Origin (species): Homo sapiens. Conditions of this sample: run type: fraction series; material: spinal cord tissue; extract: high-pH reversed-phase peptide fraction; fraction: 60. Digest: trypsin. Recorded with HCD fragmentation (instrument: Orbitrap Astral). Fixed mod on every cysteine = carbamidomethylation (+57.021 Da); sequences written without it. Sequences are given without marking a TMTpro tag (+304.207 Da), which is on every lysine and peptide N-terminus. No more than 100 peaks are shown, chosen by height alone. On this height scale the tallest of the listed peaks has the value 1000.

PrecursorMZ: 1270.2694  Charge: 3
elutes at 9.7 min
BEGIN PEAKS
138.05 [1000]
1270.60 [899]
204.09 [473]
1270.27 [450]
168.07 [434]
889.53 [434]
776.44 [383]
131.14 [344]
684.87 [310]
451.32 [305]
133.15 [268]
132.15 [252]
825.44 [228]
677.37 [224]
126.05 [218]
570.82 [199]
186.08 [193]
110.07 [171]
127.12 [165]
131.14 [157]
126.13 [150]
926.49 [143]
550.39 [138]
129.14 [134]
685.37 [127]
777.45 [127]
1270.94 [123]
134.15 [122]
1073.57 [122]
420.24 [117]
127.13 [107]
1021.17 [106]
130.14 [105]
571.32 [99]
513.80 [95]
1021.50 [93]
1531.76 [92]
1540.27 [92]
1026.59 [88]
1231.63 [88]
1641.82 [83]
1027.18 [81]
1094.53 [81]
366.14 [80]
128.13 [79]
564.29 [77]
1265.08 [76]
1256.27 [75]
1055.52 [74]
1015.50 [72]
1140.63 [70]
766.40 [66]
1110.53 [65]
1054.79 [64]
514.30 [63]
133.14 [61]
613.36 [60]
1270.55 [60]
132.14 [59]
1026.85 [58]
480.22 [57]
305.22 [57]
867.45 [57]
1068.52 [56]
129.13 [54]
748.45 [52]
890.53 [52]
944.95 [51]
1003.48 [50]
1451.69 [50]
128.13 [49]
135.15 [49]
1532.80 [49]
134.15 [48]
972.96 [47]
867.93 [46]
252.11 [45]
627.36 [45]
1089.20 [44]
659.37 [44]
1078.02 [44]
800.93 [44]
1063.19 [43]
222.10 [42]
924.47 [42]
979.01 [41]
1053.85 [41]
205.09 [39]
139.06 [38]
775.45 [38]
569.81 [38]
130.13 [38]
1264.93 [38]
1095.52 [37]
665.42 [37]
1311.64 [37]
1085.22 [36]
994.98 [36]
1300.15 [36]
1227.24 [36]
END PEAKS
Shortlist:
- DGSIVIHNLDYSDN[+730.2644]GTFTCDVK	90%
PTMs: an N-glycan of composition HexNAc2Hex2 on N14 | Theoretical neutral mass: 3807.7905 Da | Error: -1.1 ppm | Matched intensity: 84% | Backbone bonds with an ion: 18 of 21 | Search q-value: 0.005 | Residues whose order the peaks leave open: G2-S3, S12-D13, G15-T16
Annotation: 451.32: y1 | 550.39: y2 | 665.42: y3 | 825.44: y4 | 926.49: y5 | 1073.57: y6 | 1231.63: y8 | 1095.52: y16^2 | 420.24: b1 | 564.29: b3 | 677.37: b4 | 776.44: b5 | 889.53: b6 | 1026.59: b7 | 513.80: b7^2 | 1140.63: b8 | 570.82: b8^2 | 627.36: b9^2 | 684.87: b10^2 | 766.40: b11^2 | 867.45: b13^2 | 924.47: b14^2 | 1003.48: b16^2 | 1265.08: b20^2 | 659.37: b4-H2O | 800.93: b12-H2O^2 | 994.98: b16-NH3^2 | 1068.52: b17-NH3^2 | 748.45: a5 | 138.05: HexNAc fragment oxonium | 168.07: HexNAc-2H2O oxonium | 186.08: HexNAc-H2O oxonium | 204.09: HexNAc oxonium | 366.14: HexHexNAc oxonium | 1026.85: Y0^3 | 1094.53: Y1^3 | 1270.27: precursor^3 | 252.11: internal HN | 480.22: internal HNLD | 110.07: imm. H | 305.22: cleaved tag | 126.13: tag reporter | 127.12: tag reporter | 127.13: tag reporter | 128.13: tag reporter | 128.13: tag reporter | 129.13: tag reporter | 129.14: tag reporter | 130.13: tag reporter | 130.14: tag reporter | 131.14: tag reporter | 131.14: tag reporter | 132.14: tag reporter | 132.15: tag reporter | 133.14: tag reporter | 133.15: tag reporter | 134.15: tag reporter | 134.15: tag reporter | 135.15: tag reporter | 139.06: HexNAc fragment oxonium iso1 | 205.09: HexNAc oxonium iso1 | 514.30: b7^2 iso1 | 571.32: b8^2 iso1 | 685.37: b10^2 iso1 | 777.45: b5 iso1 | 1027.18: Y0^3 iso1 | 1270.60: precursor^3 iso1 | 1270.94: precursor^3 iso2